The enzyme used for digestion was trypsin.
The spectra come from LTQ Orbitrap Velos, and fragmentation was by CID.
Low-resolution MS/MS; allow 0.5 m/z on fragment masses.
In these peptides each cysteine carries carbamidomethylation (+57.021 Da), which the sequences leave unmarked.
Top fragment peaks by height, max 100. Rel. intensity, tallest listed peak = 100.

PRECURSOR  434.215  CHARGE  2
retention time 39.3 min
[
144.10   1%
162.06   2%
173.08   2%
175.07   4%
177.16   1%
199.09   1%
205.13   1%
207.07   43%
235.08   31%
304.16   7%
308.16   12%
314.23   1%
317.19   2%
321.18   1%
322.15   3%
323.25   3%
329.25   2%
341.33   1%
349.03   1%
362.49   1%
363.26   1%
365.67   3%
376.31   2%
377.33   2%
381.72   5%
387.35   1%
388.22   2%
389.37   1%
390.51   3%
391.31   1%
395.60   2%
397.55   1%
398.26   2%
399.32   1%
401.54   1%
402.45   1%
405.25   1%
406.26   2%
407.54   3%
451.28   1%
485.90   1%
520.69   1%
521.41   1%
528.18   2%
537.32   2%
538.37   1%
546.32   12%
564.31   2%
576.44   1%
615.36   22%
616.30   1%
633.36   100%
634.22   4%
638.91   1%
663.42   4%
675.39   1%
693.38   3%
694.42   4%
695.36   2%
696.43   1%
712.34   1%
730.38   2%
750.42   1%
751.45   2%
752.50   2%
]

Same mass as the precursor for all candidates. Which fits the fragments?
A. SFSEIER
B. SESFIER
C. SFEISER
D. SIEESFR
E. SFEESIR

Choice A, SFSEIER. The counts of b and y ions that match are 11 for A, 6 for B, 9 for C, 6 for D and 6 for E.

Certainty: 99%
Marked peaks: 633.36 (y5), 207.07 (a2), 235.08 (b2), 615.36 (y5-H2O), 308.16 (y5-H2O 2+), 546.32 (y4), 634.22 (y5 13C), 175.07 (y1), 693.38 (b6), 322.15 (b3)